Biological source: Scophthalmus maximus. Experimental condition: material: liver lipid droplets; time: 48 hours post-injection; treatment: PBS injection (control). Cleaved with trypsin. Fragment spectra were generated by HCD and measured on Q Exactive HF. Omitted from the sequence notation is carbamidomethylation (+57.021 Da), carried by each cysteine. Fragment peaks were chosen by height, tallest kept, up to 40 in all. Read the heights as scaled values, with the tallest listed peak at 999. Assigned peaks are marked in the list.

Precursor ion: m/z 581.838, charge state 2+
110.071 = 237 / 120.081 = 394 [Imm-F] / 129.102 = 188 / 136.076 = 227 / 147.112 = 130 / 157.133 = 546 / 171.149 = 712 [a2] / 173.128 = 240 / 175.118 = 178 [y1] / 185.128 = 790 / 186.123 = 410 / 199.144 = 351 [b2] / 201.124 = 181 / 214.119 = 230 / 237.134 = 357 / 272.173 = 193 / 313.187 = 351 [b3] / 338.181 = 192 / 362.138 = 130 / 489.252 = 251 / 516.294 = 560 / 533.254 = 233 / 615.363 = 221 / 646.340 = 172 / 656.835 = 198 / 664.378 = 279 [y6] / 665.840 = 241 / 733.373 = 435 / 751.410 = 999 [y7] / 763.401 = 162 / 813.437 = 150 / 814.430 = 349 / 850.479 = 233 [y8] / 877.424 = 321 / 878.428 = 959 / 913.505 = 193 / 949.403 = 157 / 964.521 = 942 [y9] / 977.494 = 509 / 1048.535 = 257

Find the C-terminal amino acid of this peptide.
R, arginine.

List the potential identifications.
VVNVSSFVGVR
Confidence in the match: 90%
Probably mixed in: VHTIVVSVQHDDFISLEEQK [z=4] - y1 147.112, b2 237.134, b3 338.181, y4 533.254, y5 646.340, y6 733.373